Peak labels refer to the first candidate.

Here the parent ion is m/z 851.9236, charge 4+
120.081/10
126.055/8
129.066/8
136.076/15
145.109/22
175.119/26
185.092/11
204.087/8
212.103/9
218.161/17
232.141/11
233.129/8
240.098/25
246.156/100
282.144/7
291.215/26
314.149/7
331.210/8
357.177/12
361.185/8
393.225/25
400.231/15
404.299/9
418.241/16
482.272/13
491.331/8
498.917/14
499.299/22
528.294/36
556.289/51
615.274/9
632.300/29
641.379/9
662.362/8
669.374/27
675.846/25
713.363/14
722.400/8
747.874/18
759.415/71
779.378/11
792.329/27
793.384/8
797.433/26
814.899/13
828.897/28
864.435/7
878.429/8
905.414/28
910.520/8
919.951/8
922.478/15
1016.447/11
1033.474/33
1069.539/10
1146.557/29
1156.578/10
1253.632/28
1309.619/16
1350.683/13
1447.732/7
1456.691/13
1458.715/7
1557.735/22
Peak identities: 120.081: imm. F, 136.076: imm. Y, 145.109: cleaved tag, 175.119: y1, 232.141: b1, 282.144: int. PPS, 331.210: b2, 400.231: b3-H2O, 418.241: b3, 482.272: y4-NH3, 499.299: y4, 662.362: b5, 675.846: y11++, 713.363: b12++, 759.415: y6, 779.378: b21+++, 793.384: b13++, 828.897: b14++, 878.429: b15++, 919.951: b16-H2O++, 922.478: y7, 1069.539: y8, 1156.578: y9, 1253.632: y10, 1350.683: y11, 1447.732: y12
Leading candidate: [iTRAQ4plex]-SVSPFGHRPGMQC[Carbamidomethyl]AVTTPPPSFYPYPNLR [0.99]
Molecular formula: C152[13C]3H230N41[15N]O41S2
Calculated monoisotopic mass: 3403.6716 Da
Mass error: -1.9 ppm
Share of listed intensity explained: 37%
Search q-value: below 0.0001
Source protein: Sperm microtubule inner protein 6 (Spmip6, F7CUE2)
Position in protein: 154-182

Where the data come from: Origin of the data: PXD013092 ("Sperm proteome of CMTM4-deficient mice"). organism=Mus musculus. Conditions of this sample: material: sperm; itraq mix: Cmtm4 knockout and wild type. The digest was prepared with trypsin. Instrument | Q Exactive.